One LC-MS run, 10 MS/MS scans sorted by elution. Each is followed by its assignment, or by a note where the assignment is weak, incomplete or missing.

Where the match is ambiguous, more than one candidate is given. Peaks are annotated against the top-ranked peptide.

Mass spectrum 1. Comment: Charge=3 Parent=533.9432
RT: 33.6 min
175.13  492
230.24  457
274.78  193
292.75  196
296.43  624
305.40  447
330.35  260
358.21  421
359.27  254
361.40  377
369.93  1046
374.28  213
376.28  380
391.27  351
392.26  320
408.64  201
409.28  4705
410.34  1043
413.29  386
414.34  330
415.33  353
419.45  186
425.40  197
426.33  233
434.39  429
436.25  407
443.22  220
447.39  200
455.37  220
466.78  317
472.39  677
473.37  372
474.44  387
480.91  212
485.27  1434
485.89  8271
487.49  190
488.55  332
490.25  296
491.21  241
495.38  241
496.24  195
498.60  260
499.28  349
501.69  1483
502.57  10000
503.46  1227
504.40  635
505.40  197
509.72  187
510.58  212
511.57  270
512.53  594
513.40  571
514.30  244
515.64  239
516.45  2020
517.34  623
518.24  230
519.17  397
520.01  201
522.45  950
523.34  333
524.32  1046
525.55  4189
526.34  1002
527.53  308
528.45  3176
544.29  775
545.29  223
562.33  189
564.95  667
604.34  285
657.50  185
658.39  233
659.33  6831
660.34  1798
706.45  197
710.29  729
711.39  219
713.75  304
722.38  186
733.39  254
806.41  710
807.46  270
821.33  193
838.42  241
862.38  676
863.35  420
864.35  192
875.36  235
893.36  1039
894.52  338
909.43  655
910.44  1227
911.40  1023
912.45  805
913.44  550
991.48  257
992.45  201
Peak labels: 175.13: y1 +R; 604.34: y5; 733.39: y6 +E; 862.38: y7 +E; 991.48: y8 +E; 472.39: b2 +K(tmt)N; 369.93: b4^2 +HE; 863.35: y7 13C; 992.45: y8 13C
Ranked matches:
- K(tmt)NHEEEMNALR (confidence 0.85)

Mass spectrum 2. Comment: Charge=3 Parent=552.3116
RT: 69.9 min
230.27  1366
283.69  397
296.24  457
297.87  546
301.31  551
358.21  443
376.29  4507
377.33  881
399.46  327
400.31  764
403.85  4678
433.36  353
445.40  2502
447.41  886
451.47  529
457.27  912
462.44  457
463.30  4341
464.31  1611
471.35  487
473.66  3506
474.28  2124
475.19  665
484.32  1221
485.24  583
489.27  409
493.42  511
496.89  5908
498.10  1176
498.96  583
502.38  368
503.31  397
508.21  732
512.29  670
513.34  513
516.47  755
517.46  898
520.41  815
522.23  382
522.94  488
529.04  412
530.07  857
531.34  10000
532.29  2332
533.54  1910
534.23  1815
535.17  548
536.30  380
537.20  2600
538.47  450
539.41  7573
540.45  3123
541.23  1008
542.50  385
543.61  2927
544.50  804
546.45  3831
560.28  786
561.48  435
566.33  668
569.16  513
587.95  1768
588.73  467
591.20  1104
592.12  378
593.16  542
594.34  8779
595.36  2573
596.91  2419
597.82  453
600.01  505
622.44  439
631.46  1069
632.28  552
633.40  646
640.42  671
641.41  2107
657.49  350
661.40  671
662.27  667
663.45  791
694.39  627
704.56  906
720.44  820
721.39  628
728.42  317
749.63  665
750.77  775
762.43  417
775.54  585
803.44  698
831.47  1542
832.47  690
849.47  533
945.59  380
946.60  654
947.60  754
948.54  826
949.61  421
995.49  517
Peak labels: 376.29: y1 +K(tmt); 463.30: y2 +S; 720.44: y5 +GIS; 849.47: y6 +T(fo); 531.34: y8^2 +PD; 457.27: b2 +(tmt)-QV; 594.34: b3 +H; 403.85: b5^2 +PD; 496.89: b7^2 +T(fo)G; 596.91: b9^2 +IS; 587.95: b9-H2O^2; 631.46: b10-H2O^2; 566.33: a3; 546.45: parent-H2O^3; 377.33: y1 13C; 464.31: y2 13C; 595.36: b3 13C
Ranked matches:
- (tmt)-QVHPDT(fo)GISSK(tmt) (confidence 0.80)
- (tmt)-QVHPDTGIS(fo)SK(tmt) (confidence 0.10)

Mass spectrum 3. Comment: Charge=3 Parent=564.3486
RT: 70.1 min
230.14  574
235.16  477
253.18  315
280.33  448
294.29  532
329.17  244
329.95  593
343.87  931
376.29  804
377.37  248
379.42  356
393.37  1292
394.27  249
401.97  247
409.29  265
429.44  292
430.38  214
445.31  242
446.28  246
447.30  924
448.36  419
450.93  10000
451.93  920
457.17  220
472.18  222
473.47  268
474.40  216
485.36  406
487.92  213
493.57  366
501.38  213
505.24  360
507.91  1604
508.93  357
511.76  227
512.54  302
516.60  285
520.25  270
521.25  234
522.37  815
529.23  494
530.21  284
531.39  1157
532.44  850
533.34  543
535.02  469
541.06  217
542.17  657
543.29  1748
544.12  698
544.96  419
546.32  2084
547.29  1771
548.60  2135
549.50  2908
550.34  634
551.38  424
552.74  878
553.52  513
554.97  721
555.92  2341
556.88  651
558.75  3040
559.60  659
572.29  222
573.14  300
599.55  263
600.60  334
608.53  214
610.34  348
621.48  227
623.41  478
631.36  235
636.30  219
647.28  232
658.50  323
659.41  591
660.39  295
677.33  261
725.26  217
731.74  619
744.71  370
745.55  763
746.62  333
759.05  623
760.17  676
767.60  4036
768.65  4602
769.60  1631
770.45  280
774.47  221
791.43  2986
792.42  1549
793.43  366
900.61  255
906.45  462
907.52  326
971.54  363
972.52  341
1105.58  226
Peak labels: no assignments
Ranked matches: unidentified

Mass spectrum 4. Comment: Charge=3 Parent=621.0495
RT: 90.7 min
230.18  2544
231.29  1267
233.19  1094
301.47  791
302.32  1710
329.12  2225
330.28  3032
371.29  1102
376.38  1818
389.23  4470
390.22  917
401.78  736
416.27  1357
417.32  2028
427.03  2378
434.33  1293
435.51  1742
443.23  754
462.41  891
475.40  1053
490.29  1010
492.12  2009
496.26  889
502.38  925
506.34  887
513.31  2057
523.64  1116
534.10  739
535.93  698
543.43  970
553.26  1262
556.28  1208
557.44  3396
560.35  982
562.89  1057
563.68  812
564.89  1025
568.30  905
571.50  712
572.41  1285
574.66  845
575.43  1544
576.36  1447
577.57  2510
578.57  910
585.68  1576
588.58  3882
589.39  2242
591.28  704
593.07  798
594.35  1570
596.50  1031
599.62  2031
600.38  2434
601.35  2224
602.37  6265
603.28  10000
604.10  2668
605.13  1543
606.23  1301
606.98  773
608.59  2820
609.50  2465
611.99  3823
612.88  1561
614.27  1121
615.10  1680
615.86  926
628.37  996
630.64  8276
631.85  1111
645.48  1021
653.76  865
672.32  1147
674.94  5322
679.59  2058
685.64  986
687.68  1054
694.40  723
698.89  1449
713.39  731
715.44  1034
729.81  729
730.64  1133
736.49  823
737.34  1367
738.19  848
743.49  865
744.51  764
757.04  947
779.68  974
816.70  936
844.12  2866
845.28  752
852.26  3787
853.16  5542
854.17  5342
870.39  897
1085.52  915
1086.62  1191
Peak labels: 416.27: y3 +IQR; 513.31: y4 +P; 630.64: y8^2; 602.37: b3 +K(tmt)ED; 715.44: b4 +L; 674.94: b7^2 +YLK(tmt); 844.12: b10^2 +PIQ; 330.28: a1
Ranked matches:
- K(tmt)EDLYLK(tmt)PIQR (confidence 0.85)

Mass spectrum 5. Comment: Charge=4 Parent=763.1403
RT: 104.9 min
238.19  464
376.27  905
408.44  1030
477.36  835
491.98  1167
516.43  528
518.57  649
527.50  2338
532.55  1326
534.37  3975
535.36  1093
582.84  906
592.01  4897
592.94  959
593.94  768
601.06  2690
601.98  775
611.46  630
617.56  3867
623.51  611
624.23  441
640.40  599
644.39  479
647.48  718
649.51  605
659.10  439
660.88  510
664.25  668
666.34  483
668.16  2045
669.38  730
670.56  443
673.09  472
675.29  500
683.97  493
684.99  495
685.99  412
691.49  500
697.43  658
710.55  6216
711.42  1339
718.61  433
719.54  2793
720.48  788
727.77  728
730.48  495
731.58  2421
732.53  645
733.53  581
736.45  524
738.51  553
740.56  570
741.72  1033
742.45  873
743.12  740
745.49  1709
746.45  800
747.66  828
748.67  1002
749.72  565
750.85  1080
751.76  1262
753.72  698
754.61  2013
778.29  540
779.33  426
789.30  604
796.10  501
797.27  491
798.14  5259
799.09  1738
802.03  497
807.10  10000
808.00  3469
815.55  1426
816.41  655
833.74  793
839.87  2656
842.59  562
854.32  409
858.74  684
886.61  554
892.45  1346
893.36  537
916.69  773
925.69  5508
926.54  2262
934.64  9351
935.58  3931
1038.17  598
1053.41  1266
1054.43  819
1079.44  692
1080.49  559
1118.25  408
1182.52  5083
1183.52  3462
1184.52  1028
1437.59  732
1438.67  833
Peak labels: 376.27: y1 +K(tmt); 477.36: y2 +T; 534.37: y3 +G; 647.48: y4 +L; 718.61: y5 +A; 815.55: y6 +P; 408.44: y6^2; 601.06: y10^2; 807.10: y16^2; 842.59: y17^2 +A; 934.64: y19^2 +PS; 691.49: b5; 778.29: b6 +S; 491.98: b8^2 +FG; 1053.41: b9 +A; 527.50: b9^2; 1182.52: b10 +E; 592.01: b10^2; 1437.59: b13 +PSA; 719.54: b13^2; 1038.17: b22^2; 1118.25: b23^2 +C(cam); 516.43: y3-H2O; 798.14: y16-H2O^2; 925.69: b19^2 or b7; 535.36: y3 13C; 816.41: y6 13C; 1054.43: b9 13C; 1183.52: b10 13C
Ranked matches:
- (tmt)-SISSSSFGAEPSAPGGGGSPGAC(cam)PALGTK(tmt) (confidence 0.99)

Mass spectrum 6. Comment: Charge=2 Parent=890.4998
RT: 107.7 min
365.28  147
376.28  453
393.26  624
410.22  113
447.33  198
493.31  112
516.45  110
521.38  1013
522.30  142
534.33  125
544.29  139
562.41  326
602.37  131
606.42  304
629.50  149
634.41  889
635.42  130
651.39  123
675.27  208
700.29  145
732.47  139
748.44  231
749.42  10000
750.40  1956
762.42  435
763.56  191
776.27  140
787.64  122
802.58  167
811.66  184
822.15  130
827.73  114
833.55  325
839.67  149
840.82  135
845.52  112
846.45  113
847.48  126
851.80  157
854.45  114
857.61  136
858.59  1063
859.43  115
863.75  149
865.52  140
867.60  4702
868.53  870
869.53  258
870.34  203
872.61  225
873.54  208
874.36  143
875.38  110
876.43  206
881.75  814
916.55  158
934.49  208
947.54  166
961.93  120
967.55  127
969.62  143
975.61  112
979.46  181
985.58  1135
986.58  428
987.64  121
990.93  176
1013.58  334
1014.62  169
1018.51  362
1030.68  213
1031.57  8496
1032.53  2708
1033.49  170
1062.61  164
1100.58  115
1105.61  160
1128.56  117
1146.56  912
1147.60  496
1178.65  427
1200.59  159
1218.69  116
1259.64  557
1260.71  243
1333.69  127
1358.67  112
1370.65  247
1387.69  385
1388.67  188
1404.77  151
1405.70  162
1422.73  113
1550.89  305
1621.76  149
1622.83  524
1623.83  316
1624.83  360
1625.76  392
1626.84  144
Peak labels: 376.28: y1 +K(tmt); 562.41: y3 +S(fo)A; 675.27: y4 +I; 762.42: y5 +S; 833.55: y6 +A; 934.49: y7 +T; 1031.57: y8 +P; 1146.56: y9 +D; 1259.64: y10 +L; 393.26: b1 +(tmt)-Y; 521.38: b2 +Q; 634.41: b3 +L; 749.42: b4 +D; 1018.51: b7 +PTA; 1013.58: y8-H2O; 1370.65: y11-NH3; 606.42: a3; 881.75: parent-H2O^2; 522.30: b2 13C; 635.42: b3 13C; 750.40: b4 13C; 763.56: y5 13C; 1014.62: y8-H2O 13C; 1032.53: y8 13C; 1147.60: y9 13C; 1260.71: y10 13C
Ranked matches:
- (tmt)-YQLDPTASIS(fo)AK(tmt) (confidence 0.90)

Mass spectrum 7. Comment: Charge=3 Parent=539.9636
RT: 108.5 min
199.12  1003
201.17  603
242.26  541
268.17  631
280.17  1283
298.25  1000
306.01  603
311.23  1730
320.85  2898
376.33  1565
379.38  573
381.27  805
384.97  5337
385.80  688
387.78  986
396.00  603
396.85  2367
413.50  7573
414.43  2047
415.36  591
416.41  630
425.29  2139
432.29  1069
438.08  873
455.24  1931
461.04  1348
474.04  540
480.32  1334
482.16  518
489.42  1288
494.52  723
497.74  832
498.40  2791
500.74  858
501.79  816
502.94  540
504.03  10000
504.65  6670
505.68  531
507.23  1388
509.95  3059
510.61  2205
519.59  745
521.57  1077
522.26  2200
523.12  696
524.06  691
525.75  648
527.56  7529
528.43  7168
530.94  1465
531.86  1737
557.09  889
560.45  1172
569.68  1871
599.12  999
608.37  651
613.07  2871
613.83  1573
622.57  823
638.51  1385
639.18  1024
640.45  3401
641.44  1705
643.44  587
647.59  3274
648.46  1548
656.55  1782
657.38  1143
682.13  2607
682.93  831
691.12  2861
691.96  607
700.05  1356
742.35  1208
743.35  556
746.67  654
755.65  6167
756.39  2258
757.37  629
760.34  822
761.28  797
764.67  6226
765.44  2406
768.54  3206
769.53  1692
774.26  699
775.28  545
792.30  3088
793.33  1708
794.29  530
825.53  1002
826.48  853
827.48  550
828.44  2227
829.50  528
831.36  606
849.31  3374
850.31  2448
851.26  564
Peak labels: 608.37: y6; 792.30: y8 +PS; 849.31: y9 +G; 640.45: b4; 768.54: b5 +Q; 825.53: b6 +G; 613.07: b10^2; 656.55: b11^2 +S; 700.05: b12^2 +S; 764.67: b13^2 +E; 201.17: y2-H2O; 831.36: y9-H2O; 647.59: b11-H2O^2; 755.65: b13-H2O^2; 641.44: b4 13C; 769.53: b5 13C; 793.33: y8 13C
Ranked matches:
- (tmt)-ALLLQGPSQSSSEA at M+1 (confidence 0.90)

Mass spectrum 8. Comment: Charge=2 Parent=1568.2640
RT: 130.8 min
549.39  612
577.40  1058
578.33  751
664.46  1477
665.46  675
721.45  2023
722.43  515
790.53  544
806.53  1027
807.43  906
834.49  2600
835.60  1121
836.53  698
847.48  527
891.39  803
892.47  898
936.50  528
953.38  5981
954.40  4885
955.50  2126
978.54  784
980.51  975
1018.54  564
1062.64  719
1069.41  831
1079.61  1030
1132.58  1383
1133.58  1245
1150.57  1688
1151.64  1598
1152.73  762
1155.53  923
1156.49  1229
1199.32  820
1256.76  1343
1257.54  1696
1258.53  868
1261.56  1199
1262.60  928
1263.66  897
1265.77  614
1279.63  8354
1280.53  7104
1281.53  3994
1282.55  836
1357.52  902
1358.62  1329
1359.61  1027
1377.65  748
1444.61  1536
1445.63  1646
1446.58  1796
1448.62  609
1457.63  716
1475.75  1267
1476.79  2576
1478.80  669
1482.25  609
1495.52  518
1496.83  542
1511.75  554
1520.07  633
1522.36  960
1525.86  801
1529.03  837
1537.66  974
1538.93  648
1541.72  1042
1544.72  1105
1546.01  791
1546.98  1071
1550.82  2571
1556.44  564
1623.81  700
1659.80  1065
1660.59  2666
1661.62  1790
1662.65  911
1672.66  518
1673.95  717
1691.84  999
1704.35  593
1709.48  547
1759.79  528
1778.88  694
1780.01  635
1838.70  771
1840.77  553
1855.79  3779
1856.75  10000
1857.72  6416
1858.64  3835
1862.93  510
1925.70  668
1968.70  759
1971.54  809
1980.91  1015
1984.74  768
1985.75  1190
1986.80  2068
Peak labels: 790.53: y6; 953.38: y7 +Y; 1155.53: y9 +SD; 1357.52: y11 +TT; 1444.61: y12 +S; 1659.80: y14 +SQ; 1855.79: y16 +PV; 1984.74: y17 +E; 577.40: b3 +(tmt)-SIF; 664.46: b4 +S; 721.45: b5 +G; 834.49: b6 +I; 891.39: b7 +G; 978.54: b8 +S; 1079.61: b9 +T; 1150.57: b10 +A; 1279.63: b11 +E; 1475.75: b13 +PV; 936.50: y7-NH3; 1838.70: y16-NH3; 1132.58: b10-H2O; 1261.56: b11-H2O; 1358.62: b12-H2O; 1544.72: b14-H2O; 1673.95: b15-NH3; 1759.79: b16-H2O; 549.39: a3; 806.53: a6; 665.46: b4 13C; 722.43: b5 13C; 835.60: b6 13C; 1133.58: b10-H2O 13C; 1262.60: b11-H2O 13C; 1280.53: b11 13C; 1359.61: b12-H2O 13C; 1445.63: y12 13C
Ranked matches:
- (tmt)-SIFSGIGSTAEPVSQSTTSDYQWDVSR at M+1 (confidence 0.55)
- (tmt)-SIFSGIGSTAEPVSQ(deam)STTSDYQWDVSR (confidence 0.40)

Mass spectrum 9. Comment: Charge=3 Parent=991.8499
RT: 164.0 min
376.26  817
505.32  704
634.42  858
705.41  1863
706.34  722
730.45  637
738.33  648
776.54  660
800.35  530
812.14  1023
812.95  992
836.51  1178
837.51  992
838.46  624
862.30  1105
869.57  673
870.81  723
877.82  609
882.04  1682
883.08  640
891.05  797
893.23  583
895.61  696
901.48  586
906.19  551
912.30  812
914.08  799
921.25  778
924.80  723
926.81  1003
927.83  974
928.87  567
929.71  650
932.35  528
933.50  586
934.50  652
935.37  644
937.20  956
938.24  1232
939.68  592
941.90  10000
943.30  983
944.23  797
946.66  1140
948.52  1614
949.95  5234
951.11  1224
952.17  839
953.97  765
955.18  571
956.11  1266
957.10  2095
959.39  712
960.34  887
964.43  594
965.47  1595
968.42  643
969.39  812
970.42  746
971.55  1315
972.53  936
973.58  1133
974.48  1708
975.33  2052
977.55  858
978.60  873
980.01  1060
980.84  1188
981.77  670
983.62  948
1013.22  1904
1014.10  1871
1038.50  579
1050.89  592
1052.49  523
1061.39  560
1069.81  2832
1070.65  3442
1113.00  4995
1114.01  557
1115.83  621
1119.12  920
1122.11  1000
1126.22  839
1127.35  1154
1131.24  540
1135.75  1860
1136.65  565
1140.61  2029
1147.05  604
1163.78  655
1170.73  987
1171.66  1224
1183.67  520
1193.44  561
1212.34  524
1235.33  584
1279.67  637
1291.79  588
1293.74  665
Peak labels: 376.26: y1 +K(tmt); 505.32: y2 +E; 634.42: y3 +E; 705.41: y4 +A; 836.51: y5 +M; 949.95: y6 +I; 978.60: y16^2; 1293.74: y23^2; 730.45: b6; 812.14: b15^2; 1069.81: b20^2; 1170.73: b22^2 +MA; 882.04: b17-H2O^2; 1126.22: b21-H2O^2; 1013.22: b19^2 or y17-H2O^2; 706.34: y4 13C; 951.11: y6 13C
Ranked matches:
- (tmt)-GTVTAANSSFLTDGASAMLIMAEEK(tmt) (confidence 0.90)

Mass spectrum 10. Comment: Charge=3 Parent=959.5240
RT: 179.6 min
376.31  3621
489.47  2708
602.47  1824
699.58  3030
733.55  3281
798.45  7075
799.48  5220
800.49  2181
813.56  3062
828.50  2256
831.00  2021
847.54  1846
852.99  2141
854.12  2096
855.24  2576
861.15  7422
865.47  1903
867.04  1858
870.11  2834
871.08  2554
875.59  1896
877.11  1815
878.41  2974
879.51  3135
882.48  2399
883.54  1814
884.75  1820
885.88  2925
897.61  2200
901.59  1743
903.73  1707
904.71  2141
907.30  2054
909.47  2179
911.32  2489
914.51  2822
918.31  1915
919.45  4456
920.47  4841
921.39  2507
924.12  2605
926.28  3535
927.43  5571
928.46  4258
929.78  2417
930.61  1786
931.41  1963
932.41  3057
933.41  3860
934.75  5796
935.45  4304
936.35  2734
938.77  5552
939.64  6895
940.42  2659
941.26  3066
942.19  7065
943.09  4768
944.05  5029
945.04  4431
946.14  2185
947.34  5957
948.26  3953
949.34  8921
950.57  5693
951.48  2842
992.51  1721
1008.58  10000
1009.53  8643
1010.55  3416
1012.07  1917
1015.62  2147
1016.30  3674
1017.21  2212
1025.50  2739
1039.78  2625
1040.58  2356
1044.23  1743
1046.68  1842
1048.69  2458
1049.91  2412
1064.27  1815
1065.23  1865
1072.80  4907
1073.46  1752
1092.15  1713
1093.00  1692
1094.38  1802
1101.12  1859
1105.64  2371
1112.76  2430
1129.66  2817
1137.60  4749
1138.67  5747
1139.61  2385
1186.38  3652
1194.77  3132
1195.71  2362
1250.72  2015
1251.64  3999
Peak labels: 798.45: y8; 911.32: y9 +I; 1008.58: y10 +P; 1137.60: y11 +E; 1064.27: y20^2; 878.41: b6; 949.34: b7 +A; 1046.68: b8 +P; 870.11: b14^2; 934.75: b15^2 +E; 1039.78: b17^2 +PI; 931.41: b7-H2O; 861.15: b14-H2O^2; 813.56: y15^2 or b13^2; 1250.72: y12 or b10
Ranked matches:
- (tmt)-VASVYEAPGFFLDLEPIPGALDAVR at M+1 (confidence 0.85)

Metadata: This one is from Homo sapiens. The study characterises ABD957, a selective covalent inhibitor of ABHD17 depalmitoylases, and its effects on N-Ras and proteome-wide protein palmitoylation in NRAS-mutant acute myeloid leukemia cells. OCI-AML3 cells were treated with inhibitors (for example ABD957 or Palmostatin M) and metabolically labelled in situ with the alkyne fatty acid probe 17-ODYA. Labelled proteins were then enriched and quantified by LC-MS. Experimental condition: strain: OCI-AML3; material: cells. Digestion was done with trypsin. The peptide ions were fragmented by CID. The fragment scans are low resolution (about ±0.5 m/z).